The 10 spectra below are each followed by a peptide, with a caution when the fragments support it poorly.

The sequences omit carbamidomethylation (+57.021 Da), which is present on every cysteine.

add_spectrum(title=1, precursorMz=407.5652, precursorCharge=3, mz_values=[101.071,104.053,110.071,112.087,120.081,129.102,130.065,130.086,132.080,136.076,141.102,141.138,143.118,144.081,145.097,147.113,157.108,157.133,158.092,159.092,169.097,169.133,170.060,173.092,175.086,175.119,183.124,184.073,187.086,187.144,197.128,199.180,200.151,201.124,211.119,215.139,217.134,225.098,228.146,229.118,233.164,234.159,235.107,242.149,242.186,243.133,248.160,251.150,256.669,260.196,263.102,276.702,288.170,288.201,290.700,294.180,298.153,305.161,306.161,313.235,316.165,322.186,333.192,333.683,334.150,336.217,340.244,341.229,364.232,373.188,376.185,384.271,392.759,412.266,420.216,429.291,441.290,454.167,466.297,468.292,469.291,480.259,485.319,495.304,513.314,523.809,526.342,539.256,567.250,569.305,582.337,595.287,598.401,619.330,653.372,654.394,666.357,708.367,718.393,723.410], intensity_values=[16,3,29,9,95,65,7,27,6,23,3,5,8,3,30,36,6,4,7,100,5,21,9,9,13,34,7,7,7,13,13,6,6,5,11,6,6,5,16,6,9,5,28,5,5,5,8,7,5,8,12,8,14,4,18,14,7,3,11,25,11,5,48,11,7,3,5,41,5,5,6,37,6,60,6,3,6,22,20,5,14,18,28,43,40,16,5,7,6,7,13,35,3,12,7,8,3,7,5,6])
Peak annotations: {"y1": 147.113, "y2": 333.192, "y3": 480.259, "y4": 595.287, "y5": 708.367, "b2": 228.146, "b3": 341.229, "b4": 412.266, "b5": 513.314, "y1-H2O": 129.102, "y1-NH3": 130.086, "y2-NH3": 316.165, "b2-NH3": 211.119, "b5-H2O": 495.304, "b7-H2O": 723.410, "a2": 200.151, "a3": 313.235, "a4": 384.271, "a5": 485.319, "int. AT-CO": 145.097, "int. AT": 173.092, "int. TI-CO": 187.144, "int. TI-H2O": 197.128, "int. ID-CO": 201.124, "int. TI": 215.139, "int. ID": 229.118, "int. DF-CO": 235.107, "int. DF": 263.102, "int. IDF": 376.185, "immonium R-NH3": 112.087, "immonium F": 120.081, "immonium W": 159.092}
Hits:
* RAIATIDFWK - 0.99
Mods: none
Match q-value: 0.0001
Observed mass: 1219.674 Da
Residues the ladder does not order: R1-A2

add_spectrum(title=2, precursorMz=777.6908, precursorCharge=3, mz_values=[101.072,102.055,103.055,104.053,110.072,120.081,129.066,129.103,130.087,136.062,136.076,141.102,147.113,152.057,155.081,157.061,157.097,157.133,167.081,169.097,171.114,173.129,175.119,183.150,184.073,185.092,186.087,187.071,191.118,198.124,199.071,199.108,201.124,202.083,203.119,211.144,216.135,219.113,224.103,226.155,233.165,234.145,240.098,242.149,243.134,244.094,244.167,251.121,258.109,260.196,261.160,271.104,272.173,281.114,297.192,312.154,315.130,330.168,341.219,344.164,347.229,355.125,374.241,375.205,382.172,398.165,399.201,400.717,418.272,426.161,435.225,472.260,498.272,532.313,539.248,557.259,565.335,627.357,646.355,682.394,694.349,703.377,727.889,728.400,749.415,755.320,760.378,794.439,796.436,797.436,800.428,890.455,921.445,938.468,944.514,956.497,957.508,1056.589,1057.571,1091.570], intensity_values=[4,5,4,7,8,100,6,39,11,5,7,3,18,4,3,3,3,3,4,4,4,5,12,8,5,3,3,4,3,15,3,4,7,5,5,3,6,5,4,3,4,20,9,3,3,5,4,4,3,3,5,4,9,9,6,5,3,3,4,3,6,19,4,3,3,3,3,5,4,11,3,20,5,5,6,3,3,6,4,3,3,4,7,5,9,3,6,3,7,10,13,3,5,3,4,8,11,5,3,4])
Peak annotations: {"y1": 147.113, "y2": 260.196, "y3": 374.241, "y5": 532.313, "y6": 646.355, "y7": 703.377, "y8": 800.428, "y8++": 400.717, "b2": 258.109, "b5": 557.259, "y1-H2O": 129.103, "y1-NH3": 130.087, "y9-H3PO4++": 435.225, "b2-H2O": 240.098, "b3-H2O": 355.125, "b4-H2O": 426.161, "b5-H2O": 539.248, "b7-H2O": 755.320, "a1": 102.055, "int. IES-H2O": 312.154, "int. QDA": 315.130, "int. IES": 330.168, "immonium Q": 101.072, "immonium M": 104.053, "immonium F": 120.081}
Hits:
* EQDAIESLLFMSS[Phospho]PGNSANLK - 0.75
* EQDAIESLLFMS[Phospho]SPGNSANLK - 0.20
* EQDAIES[Phospho]LLFMSSPGNSANLK - 0.05
The doubt is over which residue is modified.
Observed mass: 2330.051 Da

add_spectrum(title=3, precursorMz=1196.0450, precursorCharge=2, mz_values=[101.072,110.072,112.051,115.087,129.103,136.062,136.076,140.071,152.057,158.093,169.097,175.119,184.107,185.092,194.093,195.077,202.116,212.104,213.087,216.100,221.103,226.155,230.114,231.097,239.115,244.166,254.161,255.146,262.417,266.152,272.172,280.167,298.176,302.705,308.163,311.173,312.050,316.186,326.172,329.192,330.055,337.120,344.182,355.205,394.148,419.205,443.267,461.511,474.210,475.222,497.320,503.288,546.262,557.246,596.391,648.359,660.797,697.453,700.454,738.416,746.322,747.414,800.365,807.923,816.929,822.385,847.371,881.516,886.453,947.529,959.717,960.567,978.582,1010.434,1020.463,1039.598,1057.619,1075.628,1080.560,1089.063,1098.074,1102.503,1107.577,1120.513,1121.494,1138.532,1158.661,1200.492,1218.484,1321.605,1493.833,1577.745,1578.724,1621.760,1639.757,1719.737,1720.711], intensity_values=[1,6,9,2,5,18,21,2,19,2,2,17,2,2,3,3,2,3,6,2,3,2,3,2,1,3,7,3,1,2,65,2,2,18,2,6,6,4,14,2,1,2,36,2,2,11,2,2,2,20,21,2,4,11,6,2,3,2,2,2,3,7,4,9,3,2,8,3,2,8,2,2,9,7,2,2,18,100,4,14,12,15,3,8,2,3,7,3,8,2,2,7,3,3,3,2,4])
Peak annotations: {"y2": 244.166, "y4": 497.320, "y5": 596.391, "y8": 881.516, "y9": 978.582, "y10": 1075.628, "b2": 231.097, "b3": 344.182, "b4": 475.222, "b5": 546.262, "y1-H2O": 129.103, "y2-H2O": 226.155, "y9-H2O": 960.567, "y10-H2O": 1057.619, "y11-H3PO4": 1158.661, "y12-H3PO4++": 648.359, "y14-H3PO4": 1493.833, "y14-H3PO4++": 747.414, "b2-H2O": 213.087, "b3-H2O": 326.172, "b11-H3PO4": 1218.484, "a3": 316.186, "int. TVP-H2O": 280.167, "int. TVP": 298.176, "immonium H": 110.072}
Hits:
* [Acetyl]-STIMASS[Phospho]PTHT[Phospho]PPPSTVPRPK - 0.80
* [Acetyl]-STIMAS[Phospho]SPTHT[Phospho]PPPSTVPRPK - 0.15
The doubt is over which residue is modified.
Observed mass: 2390.075 Da

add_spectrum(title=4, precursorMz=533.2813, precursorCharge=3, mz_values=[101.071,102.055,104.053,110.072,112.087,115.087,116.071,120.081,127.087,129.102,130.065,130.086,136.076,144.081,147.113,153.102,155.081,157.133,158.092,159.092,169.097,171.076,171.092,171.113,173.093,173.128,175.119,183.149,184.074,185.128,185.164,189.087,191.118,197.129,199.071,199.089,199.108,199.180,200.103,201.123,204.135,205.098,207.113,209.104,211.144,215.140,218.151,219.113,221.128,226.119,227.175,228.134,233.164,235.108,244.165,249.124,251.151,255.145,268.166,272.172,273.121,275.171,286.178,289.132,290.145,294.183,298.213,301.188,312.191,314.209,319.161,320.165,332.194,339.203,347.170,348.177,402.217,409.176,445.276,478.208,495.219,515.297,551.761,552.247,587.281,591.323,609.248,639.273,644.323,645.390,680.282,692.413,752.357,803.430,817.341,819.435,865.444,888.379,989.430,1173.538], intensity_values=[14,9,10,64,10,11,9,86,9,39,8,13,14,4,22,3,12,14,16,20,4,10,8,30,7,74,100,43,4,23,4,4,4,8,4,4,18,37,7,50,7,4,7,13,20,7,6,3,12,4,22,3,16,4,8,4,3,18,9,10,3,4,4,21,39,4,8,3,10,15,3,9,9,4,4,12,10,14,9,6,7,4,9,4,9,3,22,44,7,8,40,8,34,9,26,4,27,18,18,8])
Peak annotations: {"y1": 175.119, "y2": 290.145, "y3": 347.170, "y4": 478.208, "y5": 609.248, "y6": 680.282, "y7": 817.341, "y7++": 409.176, "y8": 888.379, "y9": 989.430, "y9++": 495.219, "y10++": 551.761, "y11": 1173.538, "y11++": 587.281, "b2": 199.108, "b3": 312.191, "y1-NH3": 158.092, "y2-NH3": 273.121, "b3-H2O": 294.183, "a2": 171.113, "int. ALT-H2O": 268.166, "int. ALT": 286.178, "int. IIA": 298.213, "immonium M": 104.053, "immonium H": 110.072, "immonium R-NH3": 112.087}
Hits:
* TPIIALTAHAMMGDR - 0.90
Mods: none
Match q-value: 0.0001
Observed mass: 1596.822 Da
Residues the ladder does not order: T1-P2

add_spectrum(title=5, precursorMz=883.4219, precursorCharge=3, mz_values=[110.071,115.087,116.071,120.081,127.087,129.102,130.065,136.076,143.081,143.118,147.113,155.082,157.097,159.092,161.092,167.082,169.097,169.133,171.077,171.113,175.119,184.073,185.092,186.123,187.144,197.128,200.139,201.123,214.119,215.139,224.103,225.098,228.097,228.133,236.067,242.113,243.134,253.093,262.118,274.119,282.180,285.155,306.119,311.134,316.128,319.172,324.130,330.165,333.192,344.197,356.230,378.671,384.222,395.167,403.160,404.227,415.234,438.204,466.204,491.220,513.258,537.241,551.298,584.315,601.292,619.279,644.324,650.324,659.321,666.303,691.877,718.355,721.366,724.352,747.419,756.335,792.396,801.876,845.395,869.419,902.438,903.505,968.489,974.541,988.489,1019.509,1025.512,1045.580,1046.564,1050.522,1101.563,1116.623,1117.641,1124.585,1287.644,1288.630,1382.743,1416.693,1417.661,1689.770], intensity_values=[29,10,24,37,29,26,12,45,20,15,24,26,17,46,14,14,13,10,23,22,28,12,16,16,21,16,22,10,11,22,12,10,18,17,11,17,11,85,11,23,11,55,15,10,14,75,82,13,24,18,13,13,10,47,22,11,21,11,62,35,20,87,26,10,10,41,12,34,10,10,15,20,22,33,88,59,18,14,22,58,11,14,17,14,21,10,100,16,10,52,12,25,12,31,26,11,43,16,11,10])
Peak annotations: {"y1": 175.119, "y3": 319.172, "y5": 491.220, "y6": 619.279, "y7": 756.335, "y7++": 378.671, "y8": 869.419, "y9": 968.489, "y10": 1025.512, "y10++": 513.258, "y11": 1124.585, "y12": 1287.644, "y12++": 644.324, "y13": 1416.693, "y14++": 801.876, "y15++": 845.395, "b2-H2O": 171.077, "b3-H2O": 228.097, "a2": 161.092, "int. GPS-H2O": 224.103, "int. GPS": 242.113, "int. SEL": 330.165, "int. SWE": 403.160, "immonium H": 110.071, "immonium Y": 136.076, "immonium W": 159.092}
Hits:
* STGPSSSELLSWEYVGVLHQGDGSR - 0.99
Mods: none
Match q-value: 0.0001
Observed mass: 2647.244 Da
Residues the ladder does not order: S1-L10, G21-D22, G23-S24

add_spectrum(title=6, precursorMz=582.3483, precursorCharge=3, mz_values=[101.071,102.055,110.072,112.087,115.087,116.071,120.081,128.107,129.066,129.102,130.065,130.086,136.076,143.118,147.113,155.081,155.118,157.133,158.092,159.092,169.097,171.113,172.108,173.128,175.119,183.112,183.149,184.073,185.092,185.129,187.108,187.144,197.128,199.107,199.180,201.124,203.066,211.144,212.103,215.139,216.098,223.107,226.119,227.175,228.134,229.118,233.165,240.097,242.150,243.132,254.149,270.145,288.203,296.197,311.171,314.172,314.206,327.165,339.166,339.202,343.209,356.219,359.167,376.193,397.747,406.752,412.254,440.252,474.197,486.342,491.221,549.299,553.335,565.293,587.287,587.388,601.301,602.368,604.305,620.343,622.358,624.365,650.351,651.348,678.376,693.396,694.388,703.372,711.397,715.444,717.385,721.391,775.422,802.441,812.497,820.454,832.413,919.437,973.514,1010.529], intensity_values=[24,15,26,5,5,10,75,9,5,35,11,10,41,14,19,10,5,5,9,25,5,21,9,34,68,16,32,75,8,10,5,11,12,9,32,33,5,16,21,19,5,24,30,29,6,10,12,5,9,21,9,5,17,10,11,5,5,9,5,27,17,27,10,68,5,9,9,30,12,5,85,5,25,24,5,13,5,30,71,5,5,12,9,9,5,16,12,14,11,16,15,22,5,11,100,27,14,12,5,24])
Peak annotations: {"y1": 175.119, "y2": 288.203, "y5": 602.368, "y6": 715.444, "y7": 812.497, "y7++": 406.752, "b2": 199.107, "b7": 650.351, "b8": 721.391, "b9": 820.454, "y1-NH3": 158.092, "y7-H2O++": 397.747, "b8-H2O": 703.372, "b9-H2O": 802.441, "a2": 171.113, "a3": 228.134, "a7": 622.358, "a8": 693.396, "int. PGPS": 339.166, "int. PGPSPL": 549.299, "immonium R-NH3": 112.087}
Hits:
* TPGPSPLAVLPLTNVLR - 0.99
Mods: none
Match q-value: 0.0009
Observed mass: 1744.023 Da
Residues the ladder does not order: T1-P2, G3-L7, T13-V15

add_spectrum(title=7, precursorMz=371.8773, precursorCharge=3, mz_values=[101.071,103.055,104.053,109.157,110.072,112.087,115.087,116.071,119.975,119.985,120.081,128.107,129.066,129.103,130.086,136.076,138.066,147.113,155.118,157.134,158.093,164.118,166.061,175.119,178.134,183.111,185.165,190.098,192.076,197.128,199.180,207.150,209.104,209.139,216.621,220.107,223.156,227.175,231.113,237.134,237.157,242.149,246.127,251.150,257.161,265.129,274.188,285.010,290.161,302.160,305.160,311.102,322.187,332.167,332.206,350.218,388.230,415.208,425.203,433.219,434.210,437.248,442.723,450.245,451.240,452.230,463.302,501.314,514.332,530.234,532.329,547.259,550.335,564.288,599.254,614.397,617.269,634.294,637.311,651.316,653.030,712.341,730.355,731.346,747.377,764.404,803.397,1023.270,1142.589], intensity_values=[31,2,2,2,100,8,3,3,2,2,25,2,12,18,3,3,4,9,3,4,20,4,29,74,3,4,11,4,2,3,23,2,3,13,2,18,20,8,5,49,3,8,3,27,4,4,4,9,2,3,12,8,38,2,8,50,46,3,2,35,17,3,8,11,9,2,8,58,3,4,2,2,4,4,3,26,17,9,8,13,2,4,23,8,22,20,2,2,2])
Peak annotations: {"y1": 175.119, "y2": 322.187, "y3": 450.245, "y4": 564.288, "y5": 651.316, "y6": 764.404, "y7++": 451.240, "b3": 350.218, "b4": 463.302, "b5": 550.335, "y1-NH3": 158.093, "y2-NH3": 305.160, "y3-NH3": 433.219, "y4-NH3": 547.259, "y5-NH3": 634.294, "y6-NH3": 747.377, "y7-NH3++": 442.723, "b3-H2O": 332.206, "b5-H2O": 532.329, "a2": 185.165, "int. VH-CO": 209.139, "int. HL-CO": 223.156, "int. VH": 237.134, "int. HL": 251.150, "int. VHLS": 437.248, "immonium Q": 101.071, "immonium H": 110.072, "immonium R-NH3": 112.087, "immonium F": 120.081}
Hits:
* LVHLSNQFR - 0.99
Mods: none
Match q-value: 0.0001
Observed mass: 1112.610 Da
Residues the ladder does not order: L1-V2

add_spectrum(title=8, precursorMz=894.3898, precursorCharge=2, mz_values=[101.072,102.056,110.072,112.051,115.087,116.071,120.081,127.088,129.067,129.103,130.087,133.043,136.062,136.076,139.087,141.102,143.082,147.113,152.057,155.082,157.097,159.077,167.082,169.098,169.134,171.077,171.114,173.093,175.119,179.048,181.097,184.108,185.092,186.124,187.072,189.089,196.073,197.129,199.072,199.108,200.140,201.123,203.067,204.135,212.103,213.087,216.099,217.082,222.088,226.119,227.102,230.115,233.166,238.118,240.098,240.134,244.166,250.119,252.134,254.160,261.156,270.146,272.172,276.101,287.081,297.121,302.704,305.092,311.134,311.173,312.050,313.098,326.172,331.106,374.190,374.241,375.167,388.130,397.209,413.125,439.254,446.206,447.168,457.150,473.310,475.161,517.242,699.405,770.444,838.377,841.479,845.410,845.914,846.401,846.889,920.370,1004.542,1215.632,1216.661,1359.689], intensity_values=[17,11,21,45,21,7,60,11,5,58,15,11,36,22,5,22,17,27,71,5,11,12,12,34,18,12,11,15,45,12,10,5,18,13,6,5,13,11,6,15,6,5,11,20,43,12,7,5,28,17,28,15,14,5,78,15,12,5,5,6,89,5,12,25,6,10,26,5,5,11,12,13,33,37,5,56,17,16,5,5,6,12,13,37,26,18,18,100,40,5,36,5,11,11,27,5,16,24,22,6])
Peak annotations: {"y1": 147.113, "y2": 204.135, "y3": 261.156, "y4": 374.241, "y5": 473.310, "y7": 699.405, "y8": 770.444, "y9": 841.479, "y10": 1004.542, "y12": 1215.632, "y14": 1359.689, "y1-H2O": 129.103, "y1-NH3": 130.087, "y2-H2O": 186.124, "b2-H3PO4": 171.077, "b3-H3PO4": 331.106, "b4-H3PO4": 388.130, "b5-H3PO4": 475.161, "precursor-H3PO4++": 845.410, "int. AAP": 240.134, "int. CGS-H2O": 287.081, "int. CGS": 305.092, "int. PEV": 326.172, "int. PNY": 375.167, "int. APEV": 397.209, "int. PEVI": 439.254, "int. PNYA": 446.206, "int. PNYAA": 517.242, "immonium E": 102.056, "immonium C(cam)": 133.043, "immonium Y": 136.076}
Hits:
* TS[Phospho]CGSPNYAAPEVIGGK - 0.65
* TSCGS[Phospho]PNYAAPEVIGGK - 0.25
* T[Phospho]SCGSPNYAAPEVIGGK - 0.10
The doubt is over which residue is modified.
Observed mass: 1786.765 Da

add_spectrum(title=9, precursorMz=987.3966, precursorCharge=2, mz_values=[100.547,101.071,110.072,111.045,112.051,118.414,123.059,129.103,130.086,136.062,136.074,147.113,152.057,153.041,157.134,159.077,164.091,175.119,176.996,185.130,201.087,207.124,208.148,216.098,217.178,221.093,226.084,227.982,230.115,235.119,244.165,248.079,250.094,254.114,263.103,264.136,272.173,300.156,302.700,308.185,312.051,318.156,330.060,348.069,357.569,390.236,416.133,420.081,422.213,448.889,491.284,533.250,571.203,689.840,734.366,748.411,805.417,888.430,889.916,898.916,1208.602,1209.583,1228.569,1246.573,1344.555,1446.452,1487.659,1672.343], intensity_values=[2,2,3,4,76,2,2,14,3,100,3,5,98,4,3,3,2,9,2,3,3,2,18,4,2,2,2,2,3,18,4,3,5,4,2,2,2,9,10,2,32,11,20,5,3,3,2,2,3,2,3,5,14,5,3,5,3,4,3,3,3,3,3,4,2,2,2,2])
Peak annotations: {"y1": 147.113, "y4": 390.236, "y5": 491.284, "y7": 734.366, "y8": 805.417, "b2": 185.130, "b3": 300.156, "y1-H2O": 129.103, "y1-NH3": 130.086, "a2": 157.134, "immonium Q": 101.071}
Hits:
* LADAEEDS[Phospho]EEADQTSGVK - 0.90
Mods: phosphorylation on S8
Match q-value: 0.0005
Observed mass: 1972.779 Da
Residues the ladder does not order: L1-A2, A4-E10, D12-Q13, S15-V17

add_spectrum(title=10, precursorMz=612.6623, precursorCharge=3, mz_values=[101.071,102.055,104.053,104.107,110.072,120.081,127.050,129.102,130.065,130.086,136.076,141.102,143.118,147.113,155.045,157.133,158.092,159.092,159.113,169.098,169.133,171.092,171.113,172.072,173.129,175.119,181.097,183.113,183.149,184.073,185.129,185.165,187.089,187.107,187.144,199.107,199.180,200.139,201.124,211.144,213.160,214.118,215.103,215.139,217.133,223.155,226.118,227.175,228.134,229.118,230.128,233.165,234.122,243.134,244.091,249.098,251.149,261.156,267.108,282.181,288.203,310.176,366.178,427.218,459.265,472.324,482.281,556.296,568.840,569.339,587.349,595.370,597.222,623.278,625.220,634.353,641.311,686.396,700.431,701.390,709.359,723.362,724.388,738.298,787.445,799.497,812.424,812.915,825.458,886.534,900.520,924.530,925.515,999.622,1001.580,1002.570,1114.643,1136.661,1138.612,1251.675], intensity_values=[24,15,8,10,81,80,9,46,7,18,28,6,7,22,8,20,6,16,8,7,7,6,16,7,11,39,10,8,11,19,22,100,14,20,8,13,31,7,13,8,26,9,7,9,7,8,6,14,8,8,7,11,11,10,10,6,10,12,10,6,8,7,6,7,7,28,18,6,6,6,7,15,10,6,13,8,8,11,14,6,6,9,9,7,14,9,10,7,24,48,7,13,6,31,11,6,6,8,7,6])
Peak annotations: {"y1": 175.119, "y2": 288.203, "y4": 472.324, "y5": 587.349, "y6": 700.431, "y7": 799.497, "y8": 886.534, "y9": 999.622, "y10": 1136.661, "y10++": 568.840, "y15++": 812.424, "b2": 213.160, "y1-NH3": 158.092, "y5-H2O": 569.339, "b3-H2O": 310.176, "a2": 185.165, "int. DGA": 244.091, "immonium E": 102.055, "immonium H": 110.072}
Hits:
* LVDGADEHLSVLDLALR - 0.90
Mods: none
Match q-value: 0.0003
Observed mass: 1834.965 Da
Residues the ladder does not order: L1-V2, D3-E7, L14-A15

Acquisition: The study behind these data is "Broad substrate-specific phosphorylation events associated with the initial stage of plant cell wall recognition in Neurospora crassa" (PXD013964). This sample is of Neurospora crassa origin. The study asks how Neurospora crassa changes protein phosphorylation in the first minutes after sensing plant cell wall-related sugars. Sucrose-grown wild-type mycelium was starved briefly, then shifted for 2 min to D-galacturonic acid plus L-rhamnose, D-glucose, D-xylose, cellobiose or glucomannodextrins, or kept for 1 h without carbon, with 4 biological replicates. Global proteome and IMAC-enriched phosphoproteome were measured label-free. The peptides result from digestion with trypsin. The instrument in this experiment was Q Exactive.